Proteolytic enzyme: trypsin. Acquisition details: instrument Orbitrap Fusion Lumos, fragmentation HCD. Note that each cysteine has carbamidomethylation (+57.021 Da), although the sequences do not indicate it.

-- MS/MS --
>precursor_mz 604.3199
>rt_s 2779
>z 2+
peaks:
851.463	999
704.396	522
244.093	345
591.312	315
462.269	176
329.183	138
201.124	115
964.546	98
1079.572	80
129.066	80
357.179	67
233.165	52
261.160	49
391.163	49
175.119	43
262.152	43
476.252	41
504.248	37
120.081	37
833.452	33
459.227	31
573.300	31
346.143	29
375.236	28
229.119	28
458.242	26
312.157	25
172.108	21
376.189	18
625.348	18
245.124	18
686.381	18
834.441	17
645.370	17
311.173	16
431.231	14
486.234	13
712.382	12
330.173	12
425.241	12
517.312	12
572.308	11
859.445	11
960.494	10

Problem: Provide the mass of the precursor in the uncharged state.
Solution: Using (m/z − 1.00728) × 2, the mass is 1206.625 Da.

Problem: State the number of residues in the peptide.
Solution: Residue count: 11.

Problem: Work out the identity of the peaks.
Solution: 175.119 = y1; 262.152 = y2; 375.236 = y3; 462.269 = y4; 591.312 = y5; 704.396 = y6; 851.463 = y7; 964.546 = y8; 1079.572 = y9; 129.066 = b2; 244.093 = b3; 357.179 = b4; 504.248 = b5; 245.124 = y2-NH3; 573.300 = y5-H2O; 686.381 = y6-H2O; 833.452 = y7-H2O; 834.441 = y7-NH3; 486.234 = b5-H2O; 329.183 = a4; 476.252 = a5; 201.124 = internal SL; 229.119 = internal DI; 233.165 = internal IF-CO; 261.160 = internal IF; 376.189 = internal DIF; 120.081 = F immonium

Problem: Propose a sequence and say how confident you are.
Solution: GADIFLESLSR
Assignment confidence: secure, 99%